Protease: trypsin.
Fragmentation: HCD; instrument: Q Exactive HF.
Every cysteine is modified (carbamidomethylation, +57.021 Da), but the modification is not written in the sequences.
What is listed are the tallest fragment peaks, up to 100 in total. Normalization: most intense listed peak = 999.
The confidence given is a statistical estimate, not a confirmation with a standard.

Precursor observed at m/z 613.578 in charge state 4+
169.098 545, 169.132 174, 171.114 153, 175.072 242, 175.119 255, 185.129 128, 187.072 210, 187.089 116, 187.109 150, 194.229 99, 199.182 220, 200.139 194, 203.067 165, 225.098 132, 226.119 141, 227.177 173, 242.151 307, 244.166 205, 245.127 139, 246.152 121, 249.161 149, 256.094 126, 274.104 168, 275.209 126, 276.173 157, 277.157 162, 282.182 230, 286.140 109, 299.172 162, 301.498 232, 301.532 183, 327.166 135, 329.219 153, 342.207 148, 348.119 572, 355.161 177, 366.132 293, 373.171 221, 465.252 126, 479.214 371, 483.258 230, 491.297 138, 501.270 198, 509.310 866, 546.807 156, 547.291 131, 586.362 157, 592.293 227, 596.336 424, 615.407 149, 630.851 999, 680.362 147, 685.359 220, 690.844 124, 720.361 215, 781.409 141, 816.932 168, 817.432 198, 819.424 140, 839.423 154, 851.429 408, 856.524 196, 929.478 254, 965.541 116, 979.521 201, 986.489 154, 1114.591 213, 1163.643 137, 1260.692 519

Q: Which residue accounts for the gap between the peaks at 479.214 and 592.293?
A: They sit 113.079 apart, and that matches leucine or isoleucine (L/I) (residue mass 113.084).

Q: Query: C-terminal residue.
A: Lysine [K].

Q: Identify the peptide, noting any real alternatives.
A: DSYLLQVADSVPALKGNEEFKK
Confidence in the match: high

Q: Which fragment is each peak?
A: 275.21 [y2], 680.36 [y5], 851.43 [y7], 979.52 [y8], 546.81 [y9(2+)], 1163.64 [y10], 1260.69 [y11], 630.85 [y11(2+)], 781.41 [y14(2+)], 816.93 [y15(2+)], 203.07 [b2], 366.13 [b3], 479.21 [b4], 592.29 [b5], 720.36 [b6], 819.42 [b7], 348.12 [b3-18], 175.07 [a2], 256.09 [internal-ADS-18], 274.10 [internal-ADS], 282.18 [internal-PAL], 286.14 [internal-VAD], 299.17 [internal-QVA], 373.17 [internal-VADS], 817.43 [y15(2+) iso1]

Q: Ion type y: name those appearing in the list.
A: y2, y5, y7, y8, y9, y10, y11, y14 and y15.

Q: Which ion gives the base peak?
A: m/z 630.851 represents y11(2+), namely the last 11 residues (PALKGNEEFKK), charge 2+.

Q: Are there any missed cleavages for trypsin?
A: Cleavage was missed after K15 and K21, for a total of 2.

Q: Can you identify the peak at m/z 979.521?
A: m/z 979.521 represents y8, namely the last 8 residues (KGNEEFKK), charge 1+.